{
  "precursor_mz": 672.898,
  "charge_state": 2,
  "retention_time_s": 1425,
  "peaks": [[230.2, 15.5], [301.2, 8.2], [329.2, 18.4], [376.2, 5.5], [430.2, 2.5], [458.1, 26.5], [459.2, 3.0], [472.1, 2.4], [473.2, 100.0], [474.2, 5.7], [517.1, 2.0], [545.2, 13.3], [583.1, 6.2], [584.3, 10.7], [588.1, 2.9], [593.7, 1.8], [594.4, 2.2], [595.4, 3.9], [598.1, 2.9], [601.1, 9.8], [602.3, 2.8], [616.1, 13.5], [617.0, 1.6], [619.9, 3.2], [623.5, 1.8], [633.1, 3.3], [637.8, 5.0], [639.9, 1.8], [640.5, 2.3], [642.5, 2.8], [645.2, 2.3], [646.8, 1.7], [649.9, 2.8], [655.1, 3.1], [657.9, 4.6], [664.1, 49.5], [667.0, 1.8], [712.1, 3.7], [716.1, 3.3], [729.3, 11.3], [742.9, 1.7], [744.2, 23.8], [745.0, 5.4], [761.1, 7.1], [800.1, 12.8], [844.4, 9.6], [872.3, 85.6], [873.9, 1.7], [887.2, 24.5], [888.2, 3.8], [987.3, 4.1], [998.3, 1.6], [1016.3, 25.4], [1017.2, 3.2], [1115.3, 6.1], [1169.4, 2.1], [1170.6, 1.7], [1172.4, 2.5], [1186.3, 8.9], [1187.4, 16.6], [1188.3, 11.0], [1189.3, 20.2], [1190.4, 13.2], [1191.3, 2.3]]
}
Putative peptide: (+229.16)-VESAQQPK(+229.16) - very high, 99%
Chemical formula: C53[13C]8H103N13[15N]2O18
Calculated mass: 1343.7815 Da
Share of listed intensity explained: 74%
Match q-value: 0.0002
Residues whose order the peaks leave open: none
Assigned peaks: y1 = 376.2; y2 = 473.2; y3 = 601.1; y4 = 729.3; y5 = 800.1; y6 = 887.2; y7 = 1016.3; b1 = 329.2; b2 = 458.1; b3 = 545.2; b4 = 616.1; b5 = 744.2; b6 = 872.3; y3-H2O = 583.1; y3-NH3 = 584.3; b4-H2O = 598.1; a1 = 301.2; a2 = 430.2; a3 = 517.1; a5 = 716.1; a6 = 844.4; parent-H2O++ = 664.1; b2 iso1 = 459.2; y2 iso1 = 474.2; b4 iso1 = 617.0; b5 iso1 = 745.0; y6 iso1 = 888.2; y7 iso1 = 1017.2

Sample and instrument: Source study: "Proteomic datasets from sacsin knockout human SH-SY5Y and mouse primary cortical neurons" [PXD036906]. In terms of species, the sample is from Mus musculus. The proteins were cleaved with trypsin. The method of fragmentation was CID. Low-resolution MS/MS; allow 0.5 m/z on fragment masses.